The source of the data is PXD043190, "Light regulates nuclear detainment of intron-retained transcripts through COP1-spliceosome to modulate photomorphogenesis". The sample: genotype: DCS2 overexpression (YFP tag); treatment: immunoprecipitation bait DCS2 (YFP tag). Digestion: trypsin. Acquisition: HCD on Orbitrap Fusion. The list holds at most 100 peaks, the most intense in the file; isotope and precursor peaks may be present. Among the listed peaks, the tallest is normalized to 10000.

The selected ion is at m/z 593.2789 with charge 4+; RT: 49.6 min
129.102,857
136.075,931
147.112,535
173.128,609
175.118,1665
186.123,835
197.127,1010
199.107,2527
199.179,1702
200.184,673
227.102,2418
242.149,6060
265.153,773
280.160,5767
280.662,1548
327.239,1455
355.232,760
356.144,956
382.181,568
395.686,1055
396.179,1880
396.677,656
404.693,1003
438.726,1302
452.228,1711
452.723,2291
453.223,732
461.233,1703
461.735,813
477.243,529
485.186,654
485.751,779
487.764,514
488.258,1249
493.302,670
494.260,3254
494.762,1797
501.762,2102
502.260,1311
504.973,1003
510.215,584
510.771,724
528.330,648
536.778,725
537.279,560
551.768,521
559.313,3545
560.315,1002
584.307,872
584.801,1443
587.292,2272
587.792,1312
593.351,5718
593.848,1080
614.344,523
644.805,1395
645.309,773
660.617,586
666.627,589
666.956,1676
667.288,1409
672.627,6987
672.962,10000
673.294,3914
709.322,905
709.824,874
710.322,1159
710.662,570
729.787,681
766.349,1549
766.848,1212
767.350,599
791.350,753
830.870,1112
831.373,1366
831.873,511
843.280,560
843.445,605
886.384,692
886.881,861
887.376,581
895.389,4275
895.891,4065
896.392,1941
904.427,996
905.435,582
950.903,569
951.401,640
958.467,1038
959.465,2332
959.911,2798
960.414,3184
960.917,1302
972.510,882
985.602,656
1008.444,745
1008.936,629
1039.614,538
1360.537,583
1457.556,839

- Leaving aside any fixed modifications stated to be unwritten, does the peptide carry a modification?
  No.

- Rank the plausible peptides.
  1) AGLLPEEENEDADQGKDPMRR (99%)

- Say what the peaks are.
  y1 175.118, b3 242.149, y4++ 280.160, y4++ isotope 280.662, a4 327.239, b4 355.232, int(PEE) 356.144, int(PEEE) 485.186, y8-NH3++ 485.751, y8++ 494.260, y8++ isotope 494.762, y9++ 551.768, y4 559.313, y4 isotope 560.315, y10++ 587.292, y10++ isotope 587.792, y11++ 644.805, y11++ isotope 645.309, y17+++ 672.627, y17+++ isotope 672.962, y17+++ 2nd isotope 673.294, y12++ 709.322, y12++ isotope 709.824, y18+++ 710.322, y18+++ isotope 710.662, y13++ 766.349, y13++ isotope 766.848, y13++ 2nd isotope 767.350, y14++ 830.870, y14++ isotope 831.373, y14++ 2nd isotope 831.873, y15-H2O++ 886.384, y15-NH3++ 886.881, y15-NH3++ isotope 887.376, y15++ 895.389, y15++ isotope 895.891, y15++ 2nd isotope 896.392, y16-H2O++ 950.903, y16-H2O++ isotope 951.401, y16++ 959.911, y16++ isotope 960.414, y16++ 2nd isotope 960.917, y17++ 1008.444

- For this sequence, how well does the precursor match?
  The error is -2.2 ppm relative to the theoretical m/z of 593.2802.